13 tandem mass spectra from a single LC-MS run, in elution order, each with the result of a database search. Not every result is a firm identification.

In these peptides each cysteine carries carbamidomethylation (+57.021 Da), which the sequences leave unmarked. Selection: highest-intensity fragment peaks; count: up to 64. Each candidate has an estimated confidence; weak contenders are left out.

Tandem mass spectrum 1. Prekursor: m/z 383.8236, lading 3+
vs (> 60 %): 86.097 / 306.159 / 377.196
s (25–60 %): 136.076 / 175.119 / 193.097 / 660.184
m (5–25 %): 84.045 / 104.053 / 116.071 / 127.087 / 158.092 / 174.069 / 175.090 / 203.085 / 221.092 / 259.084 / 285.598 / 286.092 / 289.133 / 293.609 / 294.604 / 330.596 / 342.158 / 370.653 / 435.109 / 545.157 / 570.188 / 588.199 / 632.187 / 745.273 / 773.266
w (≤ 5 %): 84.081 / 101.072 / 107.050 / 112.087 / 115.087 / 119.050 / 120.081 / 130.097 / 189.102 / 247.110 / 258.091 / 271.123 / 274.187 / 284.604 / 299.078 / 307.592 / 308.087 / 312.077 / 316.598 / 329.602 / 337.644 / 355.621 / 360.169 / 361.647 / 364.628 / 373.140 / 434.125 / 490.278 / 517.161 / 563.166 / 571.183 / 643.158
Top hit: GYGDQDLAMR, carrying an aluminium ion in place of three protons (+23.958 Da) at an undetermined site
Confidence: strong, 90%
Runners-up: none in contention
Measured neutral mass: 1148.449 Da
Peak identities:
imm. L/I: 86.097
y3: 377.196
y2: 306.159
y1: 175.119
imm. Y: 136.076
b6: 660.184
a2: 193.097
imm. M: 104.053
y2-NH3: 289.133
b5: 545.157
y1-NH3: 158.092
AM-CO internal: 175.090
a6: 632.187
b2: 221.092
AM internal: 203.085
a7: 745.273
imm. Q-NH3: 84.045
b7: 773.266
y4: 490.278
imm. R-NH3: 112.087
b6-NH3: 643.158
imm. Q: 101.072
y3-NH3: 360.169
y3++: 189.102
a5: 517.161

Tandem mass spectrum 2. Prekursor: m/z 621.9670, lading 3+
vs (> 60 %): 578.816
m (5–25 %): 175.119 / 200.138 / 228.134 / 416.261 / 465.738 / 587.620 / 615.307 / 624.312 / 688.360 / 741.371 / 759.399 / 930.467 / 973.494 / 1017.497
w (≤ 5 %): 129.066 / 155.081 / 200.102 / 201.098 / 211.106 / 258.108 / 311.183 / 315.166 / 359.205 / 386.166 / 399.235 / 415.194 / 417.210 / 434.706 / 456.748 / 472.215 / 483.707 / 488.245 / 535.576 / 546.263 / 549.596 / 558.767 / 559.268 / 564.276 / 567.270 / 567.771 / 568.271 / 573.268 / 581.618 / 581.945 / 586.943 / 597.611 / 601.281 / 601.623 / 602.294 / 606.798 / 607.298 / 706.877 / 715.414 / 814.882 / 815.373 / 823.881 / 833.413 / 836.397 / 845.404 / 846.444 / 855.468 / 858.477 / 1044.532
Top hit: not identified
Measured neutral mass: 1862.879 Da

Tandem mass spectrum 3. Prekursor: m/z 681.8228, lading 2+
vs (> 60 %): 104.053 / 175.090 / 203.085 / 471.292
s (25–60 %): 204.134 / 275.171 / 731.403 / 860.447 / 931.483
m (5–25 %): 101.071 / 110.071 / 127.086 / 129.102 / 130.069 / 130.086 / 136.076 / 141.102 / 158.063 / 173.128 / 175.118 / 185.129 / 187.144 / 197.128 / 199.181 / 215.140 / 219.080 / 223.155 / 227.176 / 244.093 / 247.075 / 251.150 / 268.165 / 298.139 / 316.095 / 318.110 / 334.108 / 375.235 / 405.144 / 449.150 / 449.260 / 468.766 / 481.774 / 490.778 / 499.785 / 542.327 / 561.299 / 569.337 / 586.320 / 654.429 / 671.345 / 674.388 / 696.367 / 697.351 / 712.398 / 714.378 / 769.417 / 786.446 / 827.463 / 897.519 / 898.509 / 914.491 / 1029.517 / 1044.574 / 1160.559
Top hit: unknown
Measured neutral mass: 1361.631 Da

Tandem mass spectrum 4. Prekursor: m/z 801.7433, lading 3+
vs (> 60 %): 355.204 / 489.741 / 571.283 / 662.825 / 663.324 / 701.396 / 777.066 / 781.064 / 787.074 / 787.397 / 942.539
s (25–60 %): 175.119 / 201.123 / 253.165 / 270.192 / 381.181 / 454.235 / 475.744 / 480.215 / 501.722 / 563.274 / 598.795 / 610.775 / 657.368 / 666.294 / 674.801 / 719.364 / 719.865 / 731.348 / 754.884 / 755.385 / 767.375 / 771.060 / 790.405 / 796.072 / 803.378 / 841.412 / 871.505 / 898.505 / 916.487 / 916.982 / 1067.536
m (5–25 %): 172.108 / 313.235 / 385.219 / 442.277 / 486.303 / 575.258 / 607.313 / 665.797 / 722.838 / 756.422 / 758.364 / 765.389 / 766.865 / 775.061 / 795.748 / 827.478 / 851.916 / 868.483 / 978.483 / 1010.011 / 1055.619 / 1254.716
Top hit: unknown
Measured neutral mass: 2402.208 Da

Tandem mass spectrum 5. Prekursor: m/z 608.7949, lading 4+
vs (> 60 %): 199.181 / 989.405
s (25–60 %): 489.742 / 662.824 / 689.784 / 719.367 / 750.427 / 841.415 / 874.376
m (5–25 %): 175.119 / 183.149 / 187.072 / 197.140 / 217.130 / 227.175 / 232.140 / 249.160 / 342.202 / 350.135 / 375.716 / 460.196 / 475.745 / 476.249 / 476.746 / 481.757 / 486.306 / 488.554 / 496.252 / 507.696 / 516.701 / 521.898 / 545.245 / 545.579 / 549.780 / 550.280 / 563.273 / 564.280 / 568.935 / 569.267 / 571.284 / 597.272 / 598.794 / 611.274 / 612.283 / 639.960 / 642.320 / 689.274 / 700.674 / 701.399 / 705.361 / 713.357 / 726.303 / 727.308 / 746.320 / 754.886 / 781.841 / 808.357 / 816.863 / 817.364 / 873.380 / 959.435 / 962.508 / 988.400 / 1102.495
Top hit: no confident match
Measured neutral mass: 2431.150 Da

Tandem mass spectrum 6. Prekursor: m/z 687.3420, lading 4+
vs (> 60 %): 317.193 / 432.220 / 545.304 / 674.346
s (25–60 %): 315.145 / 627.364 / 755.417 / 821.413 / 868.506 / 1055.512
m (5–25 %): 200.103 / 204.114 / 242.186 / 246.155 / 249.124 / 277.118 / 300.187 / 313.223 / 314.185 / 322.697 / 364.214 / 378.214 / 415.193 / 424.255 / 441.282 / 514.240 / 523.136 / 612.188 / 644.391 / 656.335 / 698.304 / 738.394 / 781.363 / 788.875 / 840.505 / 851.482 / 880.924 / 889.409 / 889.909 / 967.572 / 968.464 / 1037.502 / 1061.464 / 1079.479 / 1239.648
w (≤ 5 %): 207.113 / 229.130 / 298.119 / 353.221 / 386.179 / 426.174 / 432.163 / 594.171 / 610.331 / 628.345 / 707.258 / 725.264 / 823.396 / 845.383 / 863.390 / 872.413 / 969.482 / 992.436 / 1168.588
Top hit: KIAQWQLVDSNAEALSFFELDAAR plus an aluminium ion in place of three protons (+23.958 Da), site not determined
Confidence: strong, 90%
Runners-up: none in contention
Measured neutral mass: 2745.339 Da
Peak identities:
y4: 432.220
y5: 545.304
y3: 317.193
y6: 674.346
b6: 755.417
y7: 821.413
b7: 868.506
QW internal: 315.145
y9: 1055.512
b5: 627.364
b4: 441.282
y2: 246.155
b6++: 378.214
b5++: 314.185
b4-NH3: 424.255
FE internal: 277.118
b7-NH3: 851.482
y6-H2O: 656.335
AQWQ internal: 514.240
y9-H2O: 1037.502
AQ internal: 200.103
b16-H2O++: 880.924
b6-NH3: 738.394
y4-NH3: 415.193
a7: 840.505
b8: 967.572
b2: 242.186
y11: 1239.648
FE-CO internal: 249.124
b3: 313.223
b14-NH3++: 781.363
b5-NH3: 610.331
y2-NH3: 229.130
AQW internal: 386.179
y10: 1168.588

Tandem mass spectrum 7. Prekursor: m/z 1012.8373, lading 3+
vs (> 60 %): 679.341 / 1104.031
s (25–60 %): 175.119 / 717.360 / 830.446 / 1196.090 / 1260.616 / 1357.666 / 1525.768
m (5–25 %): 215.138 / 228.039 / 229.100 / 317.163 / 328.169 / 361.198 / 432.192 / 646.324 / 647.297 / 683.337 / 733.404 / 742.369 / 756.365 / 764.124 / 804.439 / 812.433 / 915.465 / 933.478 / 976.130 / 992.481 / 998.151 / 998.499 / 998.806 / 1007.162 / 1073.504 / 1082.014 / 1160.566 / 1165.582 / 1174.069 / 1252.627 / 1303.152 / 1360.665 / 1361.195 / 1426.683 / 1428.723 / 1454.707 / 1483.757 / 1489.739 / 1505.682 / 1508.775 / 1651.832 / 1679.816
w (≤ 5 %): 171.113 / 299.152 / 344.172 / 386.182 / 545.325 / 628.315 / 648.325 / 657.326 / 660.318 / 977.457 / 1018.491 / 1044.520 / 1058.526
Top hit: no reliable match
Measured neutral mass: 3035.490 Da

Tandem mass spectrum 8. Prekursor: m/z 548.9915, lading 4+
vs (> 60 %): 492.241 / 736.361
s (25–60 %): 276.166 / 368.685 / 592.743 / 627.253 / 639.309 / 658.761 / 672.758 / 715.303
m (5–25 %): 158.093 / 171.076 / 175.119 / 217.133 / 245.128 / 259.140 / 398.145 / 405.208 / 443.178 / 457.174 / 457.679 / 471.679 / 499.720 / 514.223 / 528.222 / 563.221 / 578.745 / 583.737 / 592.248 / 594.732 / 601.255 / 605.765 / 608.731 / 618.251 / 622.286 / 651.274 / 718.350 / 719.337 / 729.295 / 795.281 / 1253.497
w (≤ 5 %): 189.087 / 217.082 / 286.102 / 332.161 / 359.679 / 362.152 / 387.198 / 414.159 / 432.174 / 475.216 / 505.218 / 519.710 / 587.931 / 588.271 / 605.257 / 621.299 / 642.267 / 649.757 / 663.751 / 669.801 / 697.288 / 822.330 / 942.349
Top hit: GASTDPLDFIECIPFSETR with a calcium ion in place of two protons (+37.947 Da); the site is not settled
Confidence: strong, 90%
Runners-up: none in contention
Measured neutral mass: 2191.937 Da
Peak identities:
y6: 736.361
y4: 492.241
y5: 639.309
y2: 276.166
y6++: 368.685
PF-CO internal: 217.133
y1: 175.119
y3: 405.208
y2-NH3: 259.140
y6-H2O: 718.350
y6-NH3: 719.337
PF internal: 245.128
ST-H2O internal: 171.076
b8: 795.281
y5-NH3: 622.286
y1-NH3: 158.093
b5-H2O: 414.159
y6-H2O++: 359.679
y5-H2O: 621.299
b9: 942.349
PFS internal: 332.161
ST internal: 189.087
b5: 432.174
y3-H2O: 387.198
y4-NH3: 475.216
TD internal: 217.082

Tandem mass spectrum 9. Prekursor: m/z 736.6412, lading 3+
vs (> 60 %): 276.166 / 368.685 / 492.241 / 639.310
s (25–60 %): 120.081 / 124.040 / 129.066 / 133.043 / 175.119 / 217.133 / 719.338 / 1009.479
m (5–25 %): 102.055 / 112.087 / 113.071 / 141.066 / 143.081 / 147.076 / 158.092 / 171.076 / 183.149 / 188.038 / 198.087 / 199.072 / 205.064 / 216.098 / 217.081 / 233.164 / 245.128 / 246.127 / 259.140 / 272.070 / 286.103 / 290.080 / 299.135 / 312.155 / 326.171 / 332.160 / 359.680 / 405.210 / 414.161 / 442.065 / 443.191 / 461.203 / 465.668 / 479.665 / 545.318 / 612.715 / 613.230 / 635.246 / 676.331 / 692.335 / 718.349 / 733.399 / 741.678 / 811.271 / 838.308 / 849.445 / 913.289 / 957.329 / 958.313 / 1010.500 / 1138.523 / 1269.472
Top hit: GASTDPLDFIECIPFSETR plus an iron(III) ion in place of three protons (+52.911 Da), site not determined
Confidence: strong, 90%
Runners-up: none in contention
Measured neutral mass: 2206.902 Da
Peak identities:
y2: 276.166
y6++: 368.685
y5: 639.310
y4: 492.241
y1: 175.119
PF-CO internal: 217.133
imm. C(cam): 133.043
b2: 129.066
imm. F: 120.081
y8: 1009.479
y6-NH3: 719.338
y7: 849.445
PF internal: 245.128
y9: 1138.523
y6-H2O: 718.349
y2-NH3: 259.140
b3: 216.098
imm. E: 102.055
PFS internal: 332.160
EC internal: 290.080
PFSE internal: 461.203
y3: 405.210
y1-NH3: 158.092
TD internal: 217.081
y6-H2O++: 359.680
DPL internal: 326.171
TD-H2O internal: 199.072
b3-H2O: 198.087
b5-H2O: 414.161
b4-H2O: 299.135
imm. R-NH3: 112.087
EC-H2O internal: 272.070

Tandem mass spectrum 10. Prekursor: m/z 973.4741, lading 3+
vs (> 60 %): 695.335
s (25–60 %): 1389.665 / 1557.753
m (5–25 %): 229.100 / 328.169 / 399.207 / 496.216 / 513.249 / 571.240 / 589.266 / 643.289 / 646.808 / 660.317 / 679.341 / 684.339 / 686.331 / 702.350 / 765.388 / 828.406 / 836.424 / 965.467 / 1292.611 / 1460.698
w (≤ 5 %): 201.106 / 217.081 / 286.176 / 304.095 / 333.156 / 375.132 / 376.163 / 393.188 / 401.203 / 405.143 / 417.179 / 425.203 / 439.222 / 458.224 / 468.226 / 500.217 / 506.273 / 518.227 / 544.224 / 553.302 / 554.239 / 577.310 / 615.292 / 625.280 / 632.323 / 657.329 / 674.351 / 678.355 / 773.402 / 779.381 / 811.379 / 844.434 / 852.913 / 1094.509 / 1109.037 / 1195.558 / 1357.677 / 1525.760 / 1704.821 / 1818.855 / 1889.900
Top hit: GMDTLALPMVANFPAPPTEEASTAIW(diox)R
Confidence: strong, 90%
Runners-up: none in contention
Modified residues: dioxidation on W26
Matched intensity: 81%
Measured neutral mass: 2917.400 Da
Peak identities:
y12++: 695.335
y14: 1557.753
y12: 1389.665
y11: 1292.611
PMVANF internal: 660.317
b6: 589.266
PMV internal: 328.169
y7: 836.424
PMVAN internal: 513.249
y6: 765.388
PM internal: 229.100
b7: 702.350
y11++: 646.808
y8: 965.467
PMVA internal: 399.207
b7-H2O: 684.339
y13: 1460.698
y12-H2O++: 686.331
y5: 678.355
y15: 1704.821
y9: 1094.509
y14++: 779.381
y10: 1195.558
TLA internal: 286.176
y4: 577.310
y3: 506.273
y2-NH3: 376.163
y15++: 852.913
b5-H2O: 500.217
PM-CO internal: 201.106
b4: 405.143
b5: 518.227
y16: 1818.855
y20++: 1109.037
ANF internal: 333.156
y2: 393.188
PPTE internal: 425.203
a7: 674.351
y17: 1889.900
b3: 304.095
PPTEEA internal: 625.280
DTLA internal: 401.203
DT internal: 217.081

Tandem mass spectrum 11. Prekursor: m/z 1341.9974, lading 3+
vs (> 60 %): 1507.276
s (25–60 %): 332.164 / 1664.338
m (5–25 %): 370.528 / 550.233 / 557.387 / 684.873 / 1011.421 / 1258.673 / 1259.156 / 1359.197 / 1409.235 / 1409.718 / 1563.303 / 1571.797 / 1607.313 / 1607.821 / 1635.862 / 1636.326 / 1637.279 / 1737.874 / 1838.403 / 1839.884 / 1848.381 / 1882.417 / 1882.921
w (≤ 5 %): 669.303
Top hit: M(ox)IAW(diox)FGGAEPVTAEGAMALASAYQAIGQNPQATDLIRR
Confidence: weak, 40%
Runners-up: none in contention
Measured neutral mass: 4022.970 Da
Peak identities:
y29++: 1507.276
y33++: 1664.338
b3: 332.164
y30++: 1571.797
b4: 550.233
y31++ M+1: 1607.821
y36++ M+1: 1882.921
y34++: 1737.874
y35-NH3++: 1838.403
y4: 557.387
y12++: 684.873
y31++: 1607.313
y36++: 1882.417
b9: 1011.421

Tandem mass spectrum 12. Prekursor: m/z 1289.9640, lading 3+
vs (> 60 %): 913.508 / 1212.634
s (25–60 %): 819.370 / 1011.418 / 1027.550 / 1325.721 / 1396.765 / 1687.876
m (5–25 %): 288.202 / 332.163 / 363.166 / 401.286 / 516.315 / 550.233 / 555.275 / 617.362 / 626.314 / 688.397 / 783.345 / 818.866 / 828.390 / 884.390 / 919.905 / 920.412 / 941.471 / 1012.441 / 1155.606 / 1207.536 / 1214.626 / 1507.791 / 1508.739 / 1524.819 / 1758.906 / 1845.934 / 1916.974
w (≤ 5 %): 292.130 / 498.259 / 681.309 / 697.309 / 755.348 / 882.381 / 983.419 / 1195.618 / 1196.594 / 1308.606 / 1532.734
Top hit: M(ox)IAW(diox)FGGAEPVTAEGAMALASAYQAIGQNPQATDLIR
Confidence: strong, 90%
Runners-up: none in contention
Modified residues: oxidation on M1 and dioxidation on W4
Matched intensity: 76%
Measured neutral mass: 3866.870 Da
Peak identities:
y11: 1212.634
y8: 913.508
y9: 1027.550
y12: 1325.721
b9: 1011.418
y13: 1396.765
y15: 1687.876
y14: 1524.819
y3: 401.286
y10: 1155.606
y5: 617.362
y17: 1845.934
b3: 332.163
y4: 516.315
PQATDL internal: 626.314
y6: 688.397
b11: 1207.536
y18: 1916.974
y16: 1758.906
PVTAEG internal: 555.275
y2: 288.202
AYQ internal: 363.166
b4: 550.233
y14-NH3: 1507.791
b8: 882.381
b12: 1308.606
y11-NH3: 1195.618
b5: 697.309
YQ internal: 292.130

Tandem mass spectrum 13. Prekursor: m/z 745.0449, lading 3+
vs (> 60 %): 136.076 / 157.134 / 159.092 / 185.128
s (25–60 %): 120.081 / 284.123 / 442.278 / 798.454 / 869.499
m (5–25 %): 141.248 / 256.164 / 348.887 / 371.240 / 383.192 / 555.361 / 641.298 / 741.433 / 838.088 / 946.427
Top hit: ALAPADVAESEFYAGWIALT(-h2o)R
Confidence: weak, 40%
Runners-up: none in contention
Measured neutral mass: 2232.113 Da
Peak identities:
imm. Y: 136.076
a2: 157.134
b2: 185.128
imm. W: 159.092
imm. F: 120.081
PAD internal: 284.123
y4: 442.278
y7: 798.454
y8: 869.499
y5: 555.361
y6: 741.433
y3: 371.240
PADV internal: 383.192
b3: 256.164

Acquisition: The sample analysed here came from Caulobacter vibrioides. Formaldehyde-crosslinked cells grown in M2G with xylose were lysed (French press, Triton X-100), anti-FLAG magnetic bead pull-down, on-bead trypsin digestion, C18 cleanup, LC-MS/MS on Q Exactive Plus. Sample details: strain: NA1000 derivative; material: cells; extract: anti-FLAG co-immunoprecipitation after formaldehyde crosslinking. Digestion: trypsin. Fragment spectra were generated by HCD and measured on Q Exactive Plus.